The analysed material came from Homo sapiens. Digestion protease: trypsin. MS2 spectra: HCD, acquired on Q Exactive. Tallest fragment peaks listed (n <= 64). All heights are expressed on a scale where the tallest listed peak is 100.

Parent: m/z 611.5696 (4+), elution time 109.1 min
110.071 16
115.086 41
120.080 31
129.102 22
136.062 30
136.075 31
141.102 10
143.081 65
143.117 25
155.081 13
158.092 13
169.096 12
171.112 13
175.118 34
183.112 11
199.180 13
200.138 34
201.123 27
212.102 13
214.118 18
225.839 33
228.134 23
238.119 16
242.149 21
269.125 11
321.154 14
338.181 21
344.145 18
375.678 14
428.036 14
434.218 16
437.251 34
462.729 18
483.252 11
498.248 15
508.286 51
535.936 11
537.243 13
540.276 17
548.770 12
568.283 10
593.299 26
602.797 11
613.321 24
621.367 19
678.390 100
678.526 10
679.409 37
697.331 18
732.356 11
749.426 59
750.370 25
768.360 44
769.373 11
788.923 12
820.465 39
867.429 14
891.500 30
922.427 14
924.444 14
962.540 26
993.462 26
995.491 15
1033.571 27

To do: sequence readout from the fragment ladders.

Precursor (4+) at m/z 611.5696: neutral mass 2442.249 Da.

y ions: C-terminus first, starting mass water plus a proton (19.018):
y1 175.118: +156.100 = R
y2 338.181: +163.063 = Y
y3 437.251: +99.070 = V
y4 508.286: +71.035 = A
y5 621.367: +113.081 = L/I
y6 678.390: +57.023 = G
y7 749.426: +71.036 = A
y8 820.465: +71.039 = A
y9 891.500: +71.035 = A
y10 962.540: +71.040 = A
y11 1033.571: +71.031 = A
Taking the last y ion from MH+ leaves 1409.69 = residues not identified by this step

b series, N-terminal residue first, counted from a proton (1.007):
b2 143.081: +142.074 = a gap consistent with A + A
b3 214.118: +71.037 = A
b ion 697.331: +483.213 = residues not identified by this step
b ion 768.360: +71.029 = A
b ion 867.429: +99.069 = V
b ion 924.444: +57.015 = G
b ion 995.491: +71.047 = A

Across the two ladders, b 995.491 to the complement of y 1033.571: 415.20 = residues not identified by this step

Combined: (142.074 Da)A(483.213 Da)AVGA(415.20 Da)AAAAAGLAVYR. These steps give only the mass of each gap. L = Leu or Ile.

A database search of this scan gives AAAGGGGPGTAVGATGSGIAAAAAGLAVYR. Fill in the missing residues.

- AA: calculated 142.074, observed 142.074
- GGGGPGT: calculated 483.208, observed 483.213
- TGSGI: calculated 415.207, observed 415.20
The peptide's calculated mass is 2442.262 Da.

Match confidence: 0.99
Peak annotations: 115.086: a2+, 136.075: immonium Y, 143.081: b2+, 143.117: internal-AV-CO, 155.081: internal-GP, 158.092: y1-NH3+, 171.112: internal-AV, 175.118: y1+, 212.102: internal-GGP, 214.118: b3+, 228.134: internal-AVG, 242.149: internal-GIA, 269.125: internal-GGGP, 321.154: y2-NH3+, 338.181: y2+, 437.251: y3+, 483.252: internal-PGTAVG, 508.286: y4+, 621.367: y5+, 678.390: y6+, 697.331: b10+, 749.426: y7+, 768.360: b11+, 788.923: y18++, 820.465: y8+, 867.429: b12+, 891.500: y9+, 924.444: b13+, 962.540: y10+, 995.491: b14+, 1033.571: y11+